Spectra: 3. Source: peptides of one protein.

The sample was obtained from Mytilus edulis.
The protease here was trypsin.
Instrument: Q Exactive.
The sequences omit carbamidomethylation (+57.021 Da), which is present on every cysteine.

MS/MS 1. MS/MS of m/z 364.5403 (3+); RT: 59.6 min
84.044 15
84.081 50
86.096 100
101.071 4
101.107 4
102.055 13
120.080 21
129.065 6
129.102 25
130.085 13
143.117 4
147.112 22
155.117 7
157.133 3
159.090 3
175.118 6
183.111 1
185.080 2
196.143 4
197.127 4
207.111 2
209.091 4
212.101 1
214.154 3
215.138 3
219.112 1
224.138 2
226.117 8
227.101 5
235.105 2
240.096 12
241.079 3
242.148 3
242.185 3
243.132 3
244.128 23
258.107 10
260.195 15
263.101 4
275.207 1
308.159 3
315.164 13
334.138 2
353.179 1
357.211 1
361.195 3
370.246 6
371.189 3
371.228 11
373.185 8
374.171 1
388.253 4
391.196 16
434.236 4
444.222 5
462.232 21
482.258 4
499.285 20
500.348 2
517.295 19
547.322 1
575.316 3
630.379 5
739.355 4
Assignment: KDFALEQLK, 99%
Ions assigned:
84.04 imm. E-18
84.08 imm. K-17
86.10 imm. L/I
101.07 imm. Q
101.11 a1
102.06 imm. E
120.08 imm. F
129.10 y1-18
130.09 y1-17
147.11 y1
214.15 internal-QL-28
215.14 internal-LE-28
219.11 internal-FA
226.12 b2-18
227.10 b2-17
235.11 internal-DF-28
240.10 internal-EQ-18
242.15 internal-QL
242.19 y2-18
243.13 internal-LE
244.13 b2
258.11 internal-EQ
260.20 y2
263.10 internal-DF
334.14 internal-DFA
353.18 internal-LEQ-18
370.25 y3-18
371.19 internal-LEQ
371.23 y3-17
373.19 b3-18
374.17 b3-17
388.25 y3
391.20 b3
434.24 a4
444.22 b4-18
462.23 b4
482.26 y8^2+
499.29 y4-18
517.30 y4
547.32 a5
575.32 b5
630.38 y5

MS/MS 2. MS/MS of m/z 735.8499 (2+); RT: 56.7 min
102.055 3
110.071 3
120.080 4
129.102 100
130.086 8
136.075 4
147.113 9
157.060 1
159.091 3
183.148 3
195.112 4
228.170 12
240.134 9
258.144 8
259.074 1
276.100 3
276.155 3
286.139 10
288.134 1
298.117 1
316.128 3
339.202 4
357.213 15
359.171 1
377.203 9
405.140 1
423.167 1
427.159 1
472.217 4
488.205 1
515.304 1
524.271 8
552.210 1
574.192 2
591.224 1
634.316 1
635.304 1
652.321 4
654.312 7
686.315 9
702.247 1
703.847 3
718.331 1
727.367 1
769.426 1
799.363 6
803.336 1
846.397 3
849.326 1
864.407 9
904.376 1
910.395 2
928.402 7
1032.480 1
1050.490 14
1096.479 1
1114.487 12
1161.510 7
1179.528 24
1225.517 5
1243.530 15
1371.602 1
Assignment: VKEWEM[Oxidation]QFTEK, 99%
Ions assigned:
102.06 imm. E
120.08 imm. F
129.10 y1-18
130.09 y1-17
147.11 y1
159.09 imm. W
228.17 b2
258.14 y2-18
276.10 internal-M[Oxidation]Q
276.16 y2
288.13 internal-EW-28
298.12 internal-EW-18
316.13 internal-EW
339.20 b3-18
357.21 b3
377.20 y3
405.14 internal-EM[Oxidation]Q
423.17 internal-M[Oxidation]QF
524.27 y4
552.21 internal-EM[Oxidation]QF
591.22 internal-WEM[Oxidation]Q
634.32 y5-18
635.30 y5-17
654.31 y10-64^2+
686.32 y10^2+
703.85 precursor-64^2+
799.36 y6
864.41 y7-64
910.40 y7-18
928.40 y7
1050.49 y8-64
1096.48 y8-18
1114.49 y8
1179.53 y9-64
1225.52 y9-18
1243.53 y9

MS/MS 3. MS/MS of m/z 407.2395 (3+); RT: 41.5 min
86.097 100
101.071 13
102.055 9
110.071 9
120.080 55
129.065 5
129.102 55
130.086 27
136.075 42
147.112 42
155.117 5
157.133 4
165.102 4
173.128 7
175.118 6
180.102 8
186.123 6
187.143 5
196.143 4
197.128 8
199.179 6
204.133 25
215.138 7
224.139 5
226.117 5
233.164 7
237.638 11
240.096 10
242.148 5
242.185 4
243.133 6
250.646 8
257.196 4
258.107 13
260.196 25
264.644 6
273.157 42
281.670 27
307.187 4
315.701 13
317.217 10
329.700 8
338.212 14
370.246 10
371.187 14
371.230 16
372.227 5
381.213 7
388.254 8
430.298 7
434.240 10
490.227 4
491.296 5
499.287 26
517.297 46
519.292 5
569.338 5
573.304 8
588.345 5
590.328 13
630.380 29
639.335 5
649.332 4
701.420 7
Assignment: KKDFALEQLK, 99%
Ions assigned:
86.10 imm. L/I
101.07 imm. Q
102.06 imm. E
120.08 imm. F
129.10 b2^2+
130.09 y1-17
147.11 y1
215.14 internal-LE-28
240.10 internal-EQ-18
242.15 internal-QL
242.19 y2-18
243.13 internal-LE
257.20 b2
258.11 internal-EQ
260.20 y2
370.25 y3-18
371.23 y3-17
372.23 b3
388.25 y3
491.30 a4
499.29 y4-18
517.30 y4
519.29 b4
573.30 b5-17
590.33 b5
630.38 y5
701.42 y6

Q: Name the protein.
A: PGRMC1_2 (MEDL_12809, A0A8S3QME0).

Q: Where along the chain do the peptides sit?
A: KKDFALEQLK (63-72), KDFALEQLK (64-72), VKEWEMQFTEK (147-157).

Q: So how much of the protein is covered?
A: 11% coverage, from 21 of 193 residues.